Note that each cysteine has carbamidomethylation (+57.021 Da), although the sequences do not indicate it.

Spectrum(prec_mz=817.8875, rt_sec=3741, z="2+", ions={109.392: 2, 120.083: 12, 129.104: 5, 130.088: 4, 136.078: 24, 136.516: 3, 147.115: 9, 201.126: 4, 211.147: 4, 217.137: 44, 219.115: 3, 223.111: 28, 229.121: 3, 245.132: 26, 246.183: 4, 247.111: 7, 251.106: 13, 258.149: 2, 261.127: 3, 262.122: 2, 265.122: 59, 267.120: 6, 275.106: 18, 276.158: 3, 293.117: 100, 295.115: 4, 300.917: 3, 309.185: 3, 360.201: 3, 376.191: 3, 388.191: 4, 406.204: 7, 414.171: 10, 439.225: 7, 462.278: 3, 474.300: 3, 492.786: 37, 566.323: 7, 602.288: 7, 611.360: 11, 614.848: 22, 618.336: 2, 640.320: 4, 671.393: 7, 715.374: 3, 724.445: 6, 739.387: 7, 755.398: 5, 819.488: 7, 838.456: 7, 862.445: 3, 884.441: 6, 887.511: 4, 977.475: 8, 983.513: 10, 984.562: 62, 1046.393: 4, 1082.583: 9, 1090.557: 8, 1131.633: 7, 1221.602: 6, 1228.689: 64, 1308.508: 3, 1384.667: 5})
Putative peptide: SYYMLDFLYYEK - confident
PTMs: none
Theoretical neutral mass: 1633.7374 Da
Matched intensity: 21%
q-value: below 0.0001
Neutral mass: 1633.760 Da
Order not shown by the fragments: S1-Y2
Fragment assignments: {"Imm-F": 120.083, "y1-H2O": 129.104, "y1-NH3": 130.088, "Imm-Y": 136.078, "y1": 147.115, "a2": 223.111, "b2": 251.106, "y2-H2O": 258.149, "y2": 276.158, "b3": 414.171, "y3": 439.225, "y4": 602.288, "y5": 715.374, "y6": 862.445, "y7": 977.475, "y8": 1090.557, "y9": 1221.602, "y10": 1384.667}

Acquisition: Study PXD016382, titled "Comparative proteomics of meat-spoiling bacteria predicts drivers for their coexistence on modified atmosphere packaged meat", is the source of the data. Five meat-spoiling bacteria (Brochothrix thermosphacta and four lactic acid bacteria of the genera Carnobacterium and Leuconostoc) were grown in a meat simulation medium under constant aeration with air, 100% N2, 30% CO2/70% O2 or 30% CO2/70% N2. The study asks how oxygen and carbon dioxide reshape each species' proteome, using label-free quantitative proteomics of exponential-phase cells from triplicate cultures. Experimental condition: material: bacterial cells; medium: meat simulation medium; time: exponential growth phase. The sample was digested using trypsin. Setup: Q Exactive HF-X, HCD.